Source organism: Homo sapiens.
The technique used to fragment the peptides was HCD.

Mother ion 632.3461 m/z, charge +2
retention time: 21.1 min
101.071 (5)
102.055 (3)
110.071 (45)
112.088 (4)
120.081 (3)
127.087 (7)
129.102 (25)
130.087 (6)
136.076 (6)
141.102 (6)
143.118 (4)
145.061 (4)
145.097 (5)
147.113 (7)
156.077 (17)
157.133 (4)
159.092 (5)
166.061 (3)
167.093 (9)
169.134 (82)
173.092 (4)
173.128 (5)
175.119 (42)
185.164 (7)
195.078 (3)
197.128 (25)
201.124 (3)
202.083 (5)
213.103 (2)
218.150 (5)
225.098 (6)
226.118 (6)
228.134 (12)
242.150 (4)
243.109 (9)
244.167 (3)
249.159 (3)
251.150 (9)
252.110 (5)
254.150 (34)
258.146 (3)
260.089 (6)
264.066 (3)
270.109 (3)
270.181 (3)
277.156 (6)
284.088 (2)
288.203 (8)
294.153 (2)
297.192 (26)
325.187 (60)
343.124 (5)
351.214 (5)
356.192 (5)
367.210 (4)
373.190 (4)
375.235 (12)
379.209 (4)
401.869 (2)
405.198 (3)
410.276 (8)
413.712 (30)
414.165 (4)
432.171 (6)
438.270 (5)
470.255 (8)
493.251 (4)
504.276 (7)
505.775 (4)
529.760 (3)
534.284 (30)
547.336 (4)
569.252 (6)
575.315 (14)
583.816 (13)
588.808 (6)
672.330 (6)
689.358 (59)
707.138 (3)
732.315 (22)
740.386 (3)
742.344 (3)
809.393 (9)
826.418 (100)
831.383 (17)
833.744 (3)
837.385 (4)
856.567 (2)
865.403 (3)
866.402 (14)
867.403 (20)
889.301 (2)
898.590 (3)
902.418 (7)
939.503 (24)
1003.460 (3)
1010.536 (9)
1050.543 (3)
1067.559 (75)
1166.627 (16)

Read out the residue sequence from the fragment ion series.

Precursor m/z 632.3461, charge 2+, neutral mass 1262.678 Da.

y series from the C-terminal end, starting value H2O + H+ (19.018):
y1 175.119: +156.101 = R
y2 288.203: +113.084 = L/I
y3 375.235: +87.032 = S
y4 504.276: +129.041 = E
y5 575.315: +71.039 = A
y6 689.358: +114.043 = N
y7 826.418: +137.060 = H
y8 939.503: +113.085 = L/I
y9 1010.536: +71.033 = A
y10 1067.559: +57.023 = G
y11 1166.627: +99.068 = V
Whole peptide (MH+) minus the last y ion: 97.06 = P

b ladder, starting at 1.007 for a proton, read from the N-terminus:
b2 197.128: +196.121 = a gap that could be P + V
b3 254.150: +57.022 = G
b4 325.187: +71.037 = A
b5 438.270: +113.083 = L/I

PVGAIHNAESLR, calculated mass 1262.673 Da, is the peptide that was matched. The mass differences alone cannot distinguish L from I.

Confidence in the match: very high
Explained peaks: E immonium (102.06) | H immonium (110.07) | R-NH3 immonium (112.09) | a2 (169.13) | int SL-CO (173.13) | y1 (175.12) | b2 (197.13) | int SL (201.12) | int VGA (228.13) | int GAI (242.15) | int IH (251.15) | int HN (252.11) | b3 (254.15) | y2 (288.20) | a4 (297.19) | b4 (325.19) | y3 (375.24) | int GAIH (379.21) | y7-NH3^2+ (405.20) | a5 (410.28) | y7^2+ (413.71) | b5 (438.27) | y8^2+ (470.26) | y4 (504.28) | y9^2+ (505.78) | y10^2+ (534.28) | y5 (575.32) | y11^2+ (583.82) | y6-NH3 (672.33) | y6 (689.36) | y7-NH3 (809.39) | y7 (826.42) | y8 (939.50) | y9 (1010.54) | y10 (1067.56) | y11 (1166.63)